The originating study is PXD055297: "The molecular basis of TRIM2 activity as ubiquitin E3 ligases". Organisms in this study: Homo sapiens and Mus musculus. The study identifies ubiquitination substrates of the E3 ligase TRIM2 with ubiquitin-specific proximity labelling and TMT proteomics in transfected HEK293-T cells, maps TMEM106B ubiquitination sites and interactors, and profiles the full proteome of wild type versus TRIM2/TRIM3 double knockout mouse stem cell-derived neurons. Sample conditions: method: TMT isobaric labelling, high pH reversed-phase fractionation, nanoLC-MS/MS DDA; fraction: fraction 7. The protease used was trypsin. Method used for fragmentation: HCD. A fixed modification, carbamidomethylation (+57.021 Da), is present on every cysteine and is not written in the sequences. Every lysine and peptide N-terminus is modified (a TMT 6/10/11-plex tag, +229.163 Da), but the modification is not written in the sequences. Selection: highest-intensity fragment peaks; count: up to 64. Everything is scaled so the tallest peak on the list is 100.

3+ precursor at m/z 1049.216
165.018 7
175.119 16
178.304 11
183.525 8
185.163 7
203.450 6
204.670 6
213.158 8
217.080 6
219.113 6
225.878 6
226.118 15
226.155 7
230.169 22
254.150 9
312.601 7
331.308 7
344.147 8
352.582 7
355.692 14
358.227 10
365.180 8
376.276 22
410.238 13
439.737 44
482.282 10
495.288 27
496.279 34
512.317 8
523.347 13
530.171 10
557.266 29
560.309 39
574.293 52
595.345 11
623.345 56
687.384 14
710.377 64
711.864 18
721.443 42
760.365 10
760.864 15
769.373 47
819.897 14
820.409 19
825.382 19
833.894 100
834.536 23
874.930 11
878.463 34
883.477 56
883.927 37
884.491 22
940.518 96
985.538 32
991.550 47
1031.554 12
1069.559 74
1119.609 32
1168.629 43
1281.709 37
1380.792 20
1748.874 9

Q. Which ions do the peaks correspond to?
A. 175.12 is y1+, 574.29 is y5+, 687.38 is y6+, 940.52 is y9+, 1069.56 is y10+, 1168.63 is y11+, 1281.71 is y12+, 1380.79 is y13+, 358.23 is b1+, 495.29 is b2+, 623.35 is b3+, 710.38 is b4+, 355.69 is b4++, 878.46 is b6+, 439.74 is b6++, 991.55 is b7+, 496.28 is b7++, 1119.61 is b8+, 560.31 is b8++, 711.86 is b11++, 769.37 is b12++, 833.89 is b13++, 557.27 is y5-NH3+, 760.37 is b12-H2O++, 760.86 is b12-NH3++, 825.38 is b13-NH3++, 595.35 is a3+, 185.16 is VL-CO internal, 213.16 is VL internal, 217.08 is TD internal, 226.12 is PQ internal, 254.15 is GPV internal, 344.15 is DEV internal, 410.24 is PALQ internal, 230.17 is whole tag

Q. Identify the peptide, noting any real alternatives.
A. QHQSPALQSTDDEVVLVEGPVLPQSSR
How sure: 99%

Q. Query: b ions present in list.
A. b1, b2, b3, b4, b6, b7, b8, b11, b12 and b13.

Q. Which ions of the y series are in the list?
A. y1, y5, y6, y9, y10, y11, y12 and y13.

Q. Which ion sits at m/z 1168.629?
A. The identity of the m/z 1168.629 peak is y11+: the last 11 residues (VEGPVLPQSSR), charge 1+.

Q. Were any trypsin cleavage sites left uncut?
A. The peptide contains none.